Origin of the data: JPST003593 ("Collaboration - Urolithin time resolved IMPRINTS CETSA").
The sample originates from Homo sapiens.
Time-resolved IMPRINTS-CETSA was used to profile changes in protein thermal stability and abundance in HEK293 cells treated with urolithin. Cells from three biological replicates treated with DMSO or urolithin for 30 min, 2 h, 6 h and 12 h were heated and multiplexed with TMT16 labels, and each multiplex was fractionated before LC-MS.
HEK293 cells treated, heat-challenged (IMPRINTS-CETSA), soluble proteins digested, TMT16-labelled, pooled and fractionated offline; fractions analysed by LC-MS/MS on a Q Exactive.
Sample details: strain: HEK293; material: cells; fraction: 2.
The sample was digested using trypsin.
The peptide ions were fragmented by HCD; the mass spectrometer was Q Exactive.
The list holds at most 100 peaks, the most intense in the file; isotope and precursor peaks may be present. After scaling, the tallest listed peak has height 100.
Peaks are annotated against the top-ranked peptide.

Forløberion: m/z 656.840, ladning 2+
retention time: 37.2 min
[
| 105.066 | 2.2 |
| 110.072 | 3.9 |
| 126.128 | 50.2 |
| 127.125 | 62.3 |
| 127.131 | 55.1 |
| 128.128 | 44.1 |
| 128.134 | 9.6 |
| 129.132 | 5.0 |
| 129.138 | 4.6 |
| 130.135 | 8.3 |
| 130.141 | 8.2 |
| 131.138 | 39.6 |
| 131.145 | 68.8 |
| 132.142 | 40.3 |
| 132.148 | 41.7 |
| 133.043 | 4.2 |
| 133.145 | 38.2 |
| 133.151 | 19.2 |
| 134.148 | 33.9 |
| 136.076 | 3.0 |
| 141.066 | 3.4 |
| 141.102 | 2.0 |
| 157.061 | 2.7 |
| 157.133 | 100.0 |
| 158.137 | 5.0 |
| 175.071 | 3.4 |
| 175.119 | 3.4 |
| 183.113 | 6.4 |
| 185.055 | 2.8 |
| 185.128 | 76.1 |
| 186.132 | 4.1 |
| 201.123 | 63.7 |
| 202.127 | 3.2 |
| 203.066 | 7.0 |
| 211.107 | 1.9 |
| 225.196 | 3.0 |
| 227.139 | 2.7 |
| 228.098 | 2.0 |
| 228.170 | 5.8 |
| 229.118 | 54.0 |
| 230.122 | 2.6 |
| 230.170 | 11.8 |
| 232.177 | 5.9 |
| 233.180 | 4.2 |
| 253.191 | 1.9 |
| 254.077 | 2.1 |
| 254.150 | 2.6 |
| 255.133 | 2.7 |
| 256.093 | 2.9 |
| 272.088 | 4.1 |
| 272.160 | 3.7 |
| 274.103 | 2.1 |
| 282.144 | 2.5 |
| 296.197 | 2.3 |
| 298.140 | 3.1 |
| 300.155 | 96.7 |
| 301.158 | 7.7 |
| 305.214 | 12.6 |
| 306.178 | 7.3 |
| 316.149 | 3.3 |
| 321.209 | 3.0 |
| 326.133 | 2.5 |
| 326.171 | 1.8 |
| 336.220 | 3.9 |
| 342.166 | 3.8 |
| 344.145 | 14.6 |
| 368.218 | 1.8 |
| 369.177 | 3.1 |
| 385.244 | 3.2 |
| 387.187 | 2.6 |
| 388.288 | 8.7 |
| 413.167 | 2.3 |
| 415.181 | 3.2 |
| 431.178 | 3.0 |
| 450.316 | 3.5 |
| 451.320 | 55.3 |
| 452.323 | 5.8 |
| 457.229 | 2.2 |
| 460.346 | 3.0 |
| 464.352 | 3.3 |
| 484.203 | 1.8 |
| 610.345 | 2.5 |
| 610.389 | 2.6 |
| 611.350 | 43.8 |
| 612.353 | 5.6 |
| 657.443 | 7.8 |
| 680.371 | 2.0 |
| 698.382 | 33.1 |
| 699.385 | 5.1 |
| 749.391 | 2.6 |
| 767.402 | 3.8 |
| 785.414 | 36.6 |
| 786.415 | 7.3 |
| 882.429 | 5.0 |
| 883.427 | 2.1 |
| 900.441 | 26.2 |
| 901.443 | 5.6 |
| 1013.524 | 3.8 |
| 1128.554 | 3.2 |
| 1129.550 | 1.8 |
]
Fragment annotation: reporter 126.128 | reporter 127.125 | reporter 127.131 | reporter 128.128 | reporter 128.134 | reporter 129.132 | reporter 129.138 | reporter 130.135 | reporter 130.141 | reporter 131.138 | reporter 131.145 | reporter 132.142 | reporter 132.148 | imm(C(cam)) 133.043 | reporter 133.145 | reporter 133.151 | reporter 134.148 | int SS-H2O 157.061 | a2 157.133 | a2 M+1 158.137 | int SS 175.071 | int DS-H2O 185.055 | b2 185.128 | b2 M+1 186.132 | int LD-CO 201.123 | int LD-CO M+1 202.127 | int DS 203.066 | int LD 229.118 | int LD M+1 230.122 | a3 272.160 | b3-H2O 282.144 | int LDS-H2O 298.140 | b3 300.155 | b3 M+1 301.158 | tag ion 305.214 | int LDS 316.149 | int DLD 344.145 | int DLDS 431.178 | y1 451.320 | y1 M+1 452.323 | int LDLD 457.229 | y2 611.350 | y2 M+1 612.353 | y3-H2O 680.371 | y3 698.382 | y3 M+1 699.385 | y4-H2O 767.402 | y4 785.414 | y4 M+1 786.415 | y5-H2O 882.429 | y5-H2O M+1 883.427 | y5 900.441 | y5 M+1 901.443 | y6 1013.524 | y7 1128.554 | y7 M+1 1129.550
Peptide matches: {"ALDLDSSC(cam)K(tmtpro)": 0.99}
Modified residues: carbamidomethylation on C8 and a TMTpro tag on K9; Calculated mass: 1311.6665 Da; Explained intensity: 89%; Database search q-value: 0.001; Source protein: Stress-induced-phosphoprotein 1 (STIP1, P31948); Position in protein: 454-462; Precursor neutral mass: 1311.665 Da; Order taken from the database: A1-L2